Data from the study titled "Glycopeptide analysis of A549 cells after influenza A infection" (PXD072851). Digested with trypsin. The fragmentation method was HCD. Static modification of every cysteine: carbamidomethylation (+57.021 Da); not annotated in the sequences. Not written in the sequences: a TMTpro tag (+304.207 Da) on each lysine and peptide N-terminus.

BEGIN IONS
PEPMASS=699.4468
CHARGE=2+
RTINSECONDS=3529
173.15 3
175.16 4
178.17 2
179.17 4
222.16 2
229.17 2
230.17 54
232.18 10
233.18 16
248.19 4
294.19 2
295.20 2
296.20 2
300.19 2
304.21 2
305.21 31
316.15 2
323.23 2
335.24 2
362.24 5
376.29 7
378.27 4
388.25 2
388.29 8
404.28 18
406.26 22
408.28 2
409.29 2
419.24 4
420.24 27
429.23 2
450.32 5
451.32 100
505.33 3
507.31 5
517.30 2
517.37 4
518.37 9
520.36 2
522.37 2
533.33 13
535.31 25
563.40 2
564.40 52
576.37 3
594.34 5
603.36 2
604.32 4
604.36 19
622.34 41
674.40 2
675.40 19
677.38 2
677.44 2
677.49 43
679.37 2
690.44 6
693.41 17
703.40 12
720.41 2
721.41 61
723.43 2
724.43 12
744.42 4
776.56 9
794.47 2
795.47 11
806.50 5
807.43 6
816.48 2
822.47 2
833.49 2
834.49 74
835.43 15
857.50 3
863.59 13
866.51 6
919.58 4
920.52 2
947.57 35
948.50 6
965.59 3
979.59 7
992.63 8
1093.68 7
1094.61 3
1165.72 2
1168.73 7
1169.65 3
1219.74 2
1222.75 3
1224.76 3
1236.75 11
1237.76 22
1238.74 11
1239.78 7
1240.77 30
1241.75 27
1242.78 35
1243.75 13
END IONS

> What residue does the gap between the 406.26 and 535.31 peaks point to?
The spacing comes out at 129.05. That corresponds to glutamate (E), residue mass 129.04.

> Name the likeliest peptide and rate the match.
1. TESVLIK (confidence 0.99)

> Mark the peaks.
int(SVL) (300.19), cleaved tag (305.21), int(ESV) (316.15), a1 (378.27), b1 (406.26), int(ESVL) (429.23), y1 (451.32), a2 (507.31), b2-H2O (517.30), b2 (535.31), y2 (564.40), a3 (594.34), b3-H2O (604.32), b3 (622.34), y3 (677.49), prec-H2O++ (690.44), a4 (693.41), b4-H2O (703.40), b4 (721.41), y4 (776.56), a5 (806.50), b5-H2O (816.48), b5 (834.49), y5 (863.59), a6 (919.58), b6 (947.57), y6 (992.63)
Further peaks fit a co-eluting peptide: DLAACIK (2+), giving b2 (533.33), b3 (604.36), b4 (675.40), y3 (724.43), y4 (795.47), b5 (835.43), y5 (866.51), y6 (979.59)